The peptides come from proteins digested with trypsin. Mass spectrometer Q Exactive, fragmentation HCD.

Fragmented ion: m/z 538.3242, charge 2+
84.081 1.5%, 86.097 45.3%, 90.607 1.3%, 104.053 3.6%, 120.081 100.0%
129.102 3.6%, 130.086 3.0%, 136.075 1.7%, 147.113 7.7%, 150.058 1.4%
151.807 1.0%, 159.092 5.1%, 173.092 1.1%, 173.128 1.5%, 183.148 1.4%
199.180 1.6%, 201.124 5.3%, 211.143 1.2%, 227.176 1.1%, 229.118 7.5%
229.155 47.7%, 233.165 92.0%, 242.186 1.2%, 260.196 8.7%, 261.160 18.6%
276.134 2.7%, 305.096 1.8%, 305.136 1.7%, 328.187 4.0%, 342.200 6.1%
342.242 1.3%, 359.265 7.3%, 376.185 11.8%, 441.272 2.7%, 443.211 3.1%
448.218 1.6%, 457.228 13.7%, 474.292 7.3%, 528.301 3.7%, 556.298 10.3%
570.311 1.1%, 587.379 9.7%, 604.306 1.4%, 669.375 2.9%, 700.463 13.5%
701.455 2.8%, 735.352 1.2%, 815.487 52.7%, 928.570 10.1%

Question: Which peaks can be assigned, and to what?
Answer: 84.081: Imm-K-17 | 86.097: Imm-L/I | 120.081: Imm-F | 129.102: y1-18 | 130.086: y1-17 | 147.113: y1 | 199.180: int(LL-28) | 201.124: int(LD-28) | 227.176: int(LL) | 229.118: int(LD) | 233.165: a2 | 242.186: y2-18 | 260.196: y2 | 261.160: b2 | 328.187: int(LDV) | 342.200: int(LDL) | 342.242: y3-17 | 359.265: y3 | 376.185: b3 | 441.272: int(LLDV) | 457.228: int(DLLD) | 474.292: y4 | 587.379: y5 | 700.463: y6 | 815.487: y7 | 928.570: y8

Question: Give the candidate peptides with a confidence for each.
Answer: FLDLLDVLK
Assignment confidence: 99%